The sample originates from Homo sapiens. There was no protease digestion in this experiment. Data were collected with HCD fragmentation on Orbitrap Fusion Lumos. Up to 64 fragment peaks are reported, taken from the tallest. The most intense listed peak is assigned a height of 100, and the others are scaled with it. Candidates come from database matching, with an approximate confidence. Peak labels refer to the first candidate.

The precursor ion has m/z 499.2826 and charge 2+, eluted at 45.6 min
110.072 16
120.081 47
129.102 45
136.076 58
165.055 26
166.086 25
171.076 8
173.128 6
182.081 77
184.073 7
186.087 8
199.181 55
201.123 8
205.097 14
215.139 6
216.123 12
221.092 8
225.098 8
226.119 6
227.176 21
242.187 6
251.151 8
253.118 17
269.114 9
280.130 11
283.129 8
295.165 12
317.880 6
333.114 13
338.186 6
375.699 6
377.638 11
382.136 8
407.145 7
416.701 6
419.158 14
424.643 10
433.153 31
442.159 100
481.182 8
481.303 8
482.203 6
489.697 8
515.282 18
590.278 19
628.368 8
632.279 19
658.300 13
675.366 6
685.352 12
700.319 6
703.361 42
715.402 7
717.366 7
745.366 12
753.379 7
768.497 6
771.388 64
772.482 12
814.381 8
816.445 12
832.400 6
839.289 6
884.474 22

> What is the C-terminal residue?
Tyrosine, i.e. Y.

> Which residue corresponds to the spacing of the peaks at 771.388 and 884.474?
They sit 113.086 apart, and that matches leucine or isoleucine (L/I) (residue mass 113.084).

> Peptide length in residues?
It contains 9 residues.

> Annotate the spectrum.
Y immonium	136.08
y(1)	182.08
a(2)	199.18
b(2)	227.18
y(2)	269.11
y(6)	658.30
y(7)-H2O	753.38
y(7)	771.39
y(8)	884.47

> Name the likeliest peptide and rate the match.
ILLKSSSSY (prob. 98%)

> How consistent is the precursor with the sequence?
The mass error is +1.5 ppm, as the calculated m/z is 499.2819.